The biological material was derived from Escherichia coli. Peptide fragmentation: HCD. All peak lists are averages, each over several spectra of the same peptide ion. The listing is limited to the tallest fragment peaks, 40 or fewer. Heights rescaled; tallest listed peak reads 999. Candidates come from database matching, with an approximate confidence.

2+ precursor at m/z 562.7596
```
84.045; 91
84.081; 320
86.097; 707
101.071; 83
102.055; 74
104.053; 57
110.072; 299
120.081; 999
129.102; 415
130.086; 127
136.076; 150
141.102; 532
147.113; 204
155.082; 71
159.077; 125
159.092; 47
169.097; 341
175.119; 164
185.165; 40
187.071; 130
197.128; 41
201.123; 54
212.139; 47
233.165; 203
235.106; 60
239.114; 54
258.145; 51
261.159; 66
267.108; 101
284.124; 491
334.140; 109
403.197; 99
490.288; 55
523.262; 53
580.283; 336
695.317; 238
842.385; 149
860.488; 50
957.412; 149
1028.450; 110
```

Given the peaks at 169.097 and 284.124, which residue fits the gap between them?
Here the gap is 115.027, a match for aspartate (D) with its residue mass of 115.027.

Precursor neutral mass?
Take the m/z, subtract 1.00728, multiply what remains by 2, and you get 1123.505 Da.

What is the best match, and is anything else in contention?
PADFNGGSFGR
Match confidence: confident, 99%
Competing matches: n/a

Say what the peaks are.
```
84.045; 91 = unassigned
84.081; 320 = unassigned
86.097; 707 = unassigned
101.071; 83 = unassigned
102.055; 74 = unassigned
104.053; 57 = unassigned
110.072; 299 = unassigned
120.081; 999 = immonium F
129.102; 415 = unassigned
130.086; 127 = unassigned
136.076; 150 = unassigned
141.102; 532 = a(2)
147.113; 204 = unassigned
155.082; 71 = unassigned
159.077; 125 = unassigned
159.092; 47 = unassigned
169.097; 341 = b(2)
175.119; 164 = y(1)
185.165; 40 = unassigned
187.071; 130 = unassigned
197.128; 41 = unassigned
201.123; 54 = unassigned
212.139; 47 = unassigned
233.165; 203 = unassigned
235.106; 60 = unassigned
239.114; 54 = unassigned
258.145; 51 = unassigned
261.159; 66 = unassigned
267.108; 101 = unassigned
284.124; 491 = b(3)
334.140; 109 = ADF internal
403.197; 99 = unassigned
490.288; 55 = unassigned
523.262; 53 = y(5)
580.283; 336 = y(6)
695.317; 238 = unassigned
842.385; 149 = unassigned
860.488; 50 = unassigned
957.412; 149 = unassigned
1028.450; 110 = unassigned
```

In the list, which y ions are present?
y1, y5 and y6.

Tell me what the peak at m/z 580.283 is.
The annotation at m/z 580.283 is y(6), which stands for the last 6 residues (GGSFGR), charge 1+.

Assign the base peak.
Ion: immonium F. m/z: 120.081. Corresponds to the immonium ion of phenylalanine.

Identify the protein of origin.
Maltoporin (lamB, P02943), residues 420 to 430.